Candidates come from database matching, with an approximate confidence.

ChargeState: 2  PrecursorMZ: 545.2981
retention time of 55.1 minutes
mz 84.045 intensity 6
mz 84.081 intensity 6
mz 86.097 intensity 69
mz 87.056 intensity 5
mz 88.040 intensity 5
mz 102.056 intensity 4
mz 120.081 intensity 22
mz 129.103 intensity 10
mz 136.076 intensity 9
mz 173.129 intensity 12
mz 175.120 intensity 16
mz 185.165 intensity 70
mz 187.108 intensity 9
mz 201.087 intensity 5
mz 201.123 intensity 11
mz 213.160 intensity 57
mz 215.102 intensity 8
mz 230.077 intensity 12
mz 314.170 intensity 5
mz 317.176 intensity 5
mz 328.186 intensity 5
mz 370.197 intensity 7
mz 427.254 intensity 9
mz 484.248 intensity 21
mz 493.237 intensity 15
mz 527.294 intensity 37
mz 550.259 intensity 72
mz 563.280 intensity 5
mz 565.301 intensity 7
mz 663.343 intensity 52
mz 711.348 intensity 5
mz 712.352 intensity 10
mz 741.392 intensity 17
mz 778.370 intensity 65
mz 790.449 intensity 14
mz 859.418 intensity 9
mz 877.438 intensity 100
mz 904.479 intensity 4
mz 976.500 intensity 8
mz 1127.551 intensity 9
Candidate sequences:
  LVVDLGGSSSR: 99%
Elemental formula: C45H80N14O17; Calculated monoisotopic mass: 1088.5826 Da; Backbone bonds with an ion: 7 of 10; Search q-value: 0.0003; From protein: Regulator of G-protein signaling 12 (RGS12, O14924); Order not fixed by the main ion series: G7-S10
Annotation: [(877.44, "y_9"), (550.26, "y_6"), (185.17, "a_2"), (86.10, "imm. L/I"), (778.37, "y_8"), (213.16, "b_2"), (663.34, "y_7"), (175.12, "y_1"), (493.24, "y_5"), (187.11, "internal VD-CO"), (427.25, "b_4"), (976.50, "y_10"), (215.10, "internal VD"), (314.17, "internal VVD"), (88.04, "imm. D"), (328.19, "internal VDL")]

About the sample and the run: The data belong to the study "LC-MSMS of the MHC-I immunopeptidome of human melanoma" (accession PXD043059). Sample species: Homo sapiens. The sample: extract: MHC class I immunoprecipitated peptides. Keep in mind that nobody digested this sample with a protease before measuring it. Mass spectrometer: orbitrap.